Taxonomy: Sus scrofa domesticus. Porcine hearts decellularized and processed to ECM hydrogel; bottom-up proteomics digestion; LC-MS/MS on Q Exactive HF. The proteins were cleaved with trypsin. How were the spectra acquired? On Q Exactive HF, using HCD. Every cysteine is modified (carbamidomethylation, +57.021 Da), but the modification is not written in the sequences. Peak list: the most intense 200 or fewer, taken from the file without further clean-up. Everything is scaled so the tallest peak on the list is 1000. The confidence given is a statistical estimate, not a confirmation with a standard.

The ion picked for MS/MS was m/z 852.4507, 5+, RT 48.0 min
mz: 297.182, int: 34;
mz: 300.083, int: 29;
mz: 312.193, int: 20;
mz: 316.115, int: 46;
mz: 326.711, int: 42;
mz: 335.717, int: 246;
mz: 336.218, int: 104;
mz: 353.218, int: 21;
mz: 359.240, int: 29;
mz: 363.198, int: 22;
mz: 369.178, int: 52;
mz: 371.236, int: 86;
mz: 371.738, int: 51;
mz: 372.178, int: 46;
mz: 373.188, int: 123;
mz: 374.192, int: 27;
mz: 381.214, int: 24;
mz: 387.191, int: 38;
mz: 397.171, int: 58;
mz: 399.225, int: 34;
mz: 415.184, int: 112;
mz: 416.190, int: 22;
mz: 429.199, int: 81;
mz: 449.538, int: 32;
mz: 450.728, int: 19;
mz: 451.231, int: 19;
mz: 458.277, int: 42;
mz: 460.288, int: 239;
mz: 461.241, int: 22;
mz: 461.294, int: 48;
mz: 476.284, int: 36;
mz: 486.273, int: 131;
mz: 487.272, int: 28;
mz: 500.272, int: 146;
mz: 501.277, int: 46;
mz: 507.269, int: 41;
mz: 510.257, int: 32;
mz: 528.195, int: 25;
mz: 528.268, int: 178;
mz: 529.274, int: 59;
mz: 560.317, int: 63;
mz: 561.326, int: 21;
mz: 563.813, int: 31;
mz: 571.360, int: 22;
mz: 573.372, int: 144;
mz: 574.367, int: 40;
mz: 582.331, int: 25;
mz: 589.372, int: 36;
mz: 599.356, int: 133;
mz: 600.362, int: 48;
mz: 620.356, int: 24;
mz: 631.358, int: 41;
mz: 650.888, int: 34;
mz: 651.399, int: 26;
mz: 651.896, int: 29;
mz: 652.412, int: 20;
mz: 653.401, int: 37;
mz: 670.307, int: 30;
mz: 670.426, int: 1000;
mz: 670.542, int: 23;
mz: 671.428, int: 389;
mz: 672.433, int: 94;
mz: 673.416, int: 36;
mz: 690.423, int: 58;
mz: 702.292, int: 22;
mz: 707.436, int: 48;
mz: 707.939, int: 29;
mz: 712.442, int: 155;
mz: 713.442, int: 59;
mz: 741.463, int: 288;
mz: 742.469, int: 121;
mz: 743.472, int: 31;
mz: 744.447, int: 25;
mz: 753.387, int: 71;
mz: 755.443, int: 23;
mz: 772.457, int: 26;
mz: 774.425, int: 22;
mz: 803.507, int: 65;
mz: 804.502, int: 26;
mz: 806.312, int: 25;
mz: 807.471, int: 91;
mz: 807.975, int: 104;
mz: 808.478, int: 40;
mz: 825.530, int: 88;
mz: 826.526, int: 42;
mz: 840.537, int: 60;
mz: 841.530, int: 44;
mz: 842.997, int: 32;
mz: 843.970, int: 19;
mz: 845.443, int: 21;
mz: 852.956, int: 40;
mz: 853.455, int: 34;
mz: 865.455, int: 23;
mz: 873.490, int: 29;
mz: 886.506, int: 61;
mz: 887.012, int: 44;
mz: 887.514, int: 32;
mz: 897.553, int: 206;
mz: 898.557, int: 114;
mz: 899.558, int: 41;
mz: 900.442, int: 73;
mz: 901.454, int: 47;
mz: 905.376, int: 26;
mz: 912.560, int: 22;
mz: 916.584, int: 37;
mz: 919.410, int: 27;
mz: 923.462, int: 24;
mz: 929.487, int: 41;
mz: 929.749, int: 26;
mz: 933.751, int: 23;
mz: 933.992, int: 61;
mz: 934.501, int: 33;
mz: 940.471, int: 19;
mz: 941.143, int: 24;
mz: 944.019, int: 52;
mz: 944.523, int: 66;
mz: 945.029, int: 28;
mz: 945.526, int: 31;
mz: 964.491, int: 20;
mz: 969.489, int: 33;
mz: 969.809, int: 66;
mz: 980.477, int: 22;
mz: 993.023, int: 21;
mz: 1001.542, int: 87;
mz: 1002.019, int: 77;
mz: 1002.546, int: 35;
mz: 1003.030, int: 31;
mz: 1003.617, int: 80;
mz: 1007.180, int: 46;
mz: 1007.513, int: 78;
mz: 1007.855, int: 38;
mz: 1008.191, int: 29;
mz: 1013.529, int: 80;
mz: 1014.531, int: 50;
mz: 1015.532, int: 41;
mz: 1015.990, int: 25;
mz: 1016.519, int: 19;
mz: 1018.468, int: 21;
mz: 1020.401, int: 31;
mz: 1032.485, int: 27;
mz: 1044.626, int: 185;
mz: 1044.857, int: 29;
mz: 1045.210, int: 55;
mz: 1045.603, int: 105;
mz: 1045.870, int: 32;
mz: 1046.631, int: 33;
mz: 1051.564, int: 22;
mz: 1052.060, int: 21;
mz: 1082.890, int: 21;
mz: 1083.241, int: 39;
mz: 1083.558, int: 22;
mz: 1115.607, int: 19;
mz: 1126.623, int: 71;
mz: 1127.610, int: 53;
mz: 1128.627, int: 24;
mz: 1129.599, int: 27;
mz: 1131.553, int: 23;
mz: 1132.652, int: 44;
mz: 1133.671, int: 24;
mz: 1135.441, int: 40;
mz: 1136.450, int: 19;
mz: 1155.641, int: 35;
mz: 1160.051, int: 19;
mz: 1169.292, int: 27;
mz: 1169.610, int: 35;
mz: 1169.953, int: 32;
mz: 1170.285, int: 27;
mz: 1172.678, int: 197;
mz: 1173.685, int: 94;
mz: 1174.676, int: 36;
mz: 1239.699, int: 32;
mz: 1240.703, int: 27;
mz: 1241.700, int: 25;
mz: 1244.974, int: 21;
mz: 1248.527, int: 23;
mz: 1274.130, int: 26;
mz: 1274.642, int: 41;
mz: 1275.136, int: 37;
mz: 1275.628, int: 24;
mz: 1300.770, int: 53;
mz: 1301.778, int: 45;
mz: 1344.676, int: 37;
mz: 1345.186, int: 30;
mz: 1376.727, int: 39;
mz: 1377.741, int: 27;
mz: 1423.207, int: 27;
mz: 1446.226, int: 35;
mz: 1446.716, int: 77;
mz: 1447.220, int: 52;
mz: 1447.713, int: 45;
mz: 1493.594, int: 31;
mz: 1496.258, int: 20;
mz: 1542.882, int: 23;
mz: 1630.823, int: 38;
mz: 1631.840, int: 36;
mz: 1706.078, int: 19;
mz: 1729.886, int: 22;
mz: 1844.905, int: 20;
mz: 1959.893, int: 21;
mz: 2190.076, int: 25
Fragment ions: [(359.24, "y3"), (460.29, "y4"), (573.37, "y5"), (670.43, "y6"), (335.72, "y6++"), (741.46, "y7"), (371.24, "y7++"), (840.54, "y8"), (897.55, "y9"), (1044.63, "y10"), (1172.68, "y11"), (1300.77, "y12"), (650.89, "y12++"), (707.44, "y13++"), (1542.88, "y14"), (807.47, "y15++"), (843.00, "y16++"), (886.51, "y17++"), (944.02, "y18++"), (1001.54, "y19++"), (1115.61, "y21++"), (1274.13, "y24++"), (940.47, "y27+++"), (969.49, "y28+++"), (1007.18, "y29+++"), (1044.86, "y30+++"), (1169.29, "y33+++"), (372.18, "b3"), (429.20, "b4"), (528.27, "b5"), (753.39, "b7"), (900.44, "b8"), (1013.53, "b9"), (1126.62, "b10"), (1239.70, "b11"), (1423.21, "b27++"), (652.41, "y6-H2O"), (653.40, "y6-NH3"), (326.71, "y6-H2O++"), (1155.64, "y11-NH3"), (993.02, "y19-NH3++"), (510.26, "b5-H2O"), (500.27, "a5"), (312.19, "internal-PLT"), (316.12, "internal-EEG"), (373.19, "internal-PQF"), (415.18, "internal-EEGV"), (486.27, "internal-PQFL"), (599.36, "internal-PQFLI"), (712.44, "internal-PQFLIL"), (336.22, "y6++ isotope"), (371.74, "y7++ isotope"), (374.19, "internal-PQF isotope"), (416.19, "internal-EEGV isotope"), (461.29, "y4 isotope"), (487.27, "internal-PQFL isotope"), (501.28, "a5 isotope"), (529.27, "b5 isotope"), (600.36, "internal-PQFLI isotope"), (671.43, "y6 isotope"), (672.43, "y6 2nd isotope"), (707.94, "y13++ isotope"), (713.44, "internal-PQFLIL isotope"), (742.47, "y7 isotope"), (743.47, "y7 2nd isotope"), (807.98, "y15++ isotope"), (808.48, "y15++ 2nd isotope"), (887.01, "y17++ isotope"), (887.51, "y17++ 2nd isotope"), (898.56, "y9 isotope"), (899.56, "y9 2nd isotope"), (944.52, "y18++ isotope"), (945.03, "y18++ 2nd isotope"), (945.53, "y18++ 3rd isotope"), (1007.51, "y29+++ isotope"), (1007.86, "y29+++ 2nd isotope"), (1008.19, "y29+++ 3rd isotope"), (1014.53, "b9 isotope"), (1015.53, "b9 2nd isotope"), (1173.69, "y11 isotope"), (1240.70, "b11 isotope"), (1241.70, "b11 2nd isotope"), (1274.64, "y24++ isotope"), (1275.14, "y24++ 2nd isotope"), (1275.63, "y24++ 3rd isotope"), (1301.78, "y12 isotope")]
Interpretation: IEEGVPQFLILISSGKSDDEVDDSAAELKQFGVAPLTIAR
Assignment confidence: 0.99
Theoretical neutral mass: 4257.2056 Da
Mass error: +2.7 ppm
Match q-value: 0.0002
Order not shown by the fragments: I1-E3, P6-Q7, S14-K16, S17-D19, E20-V21, I38-R40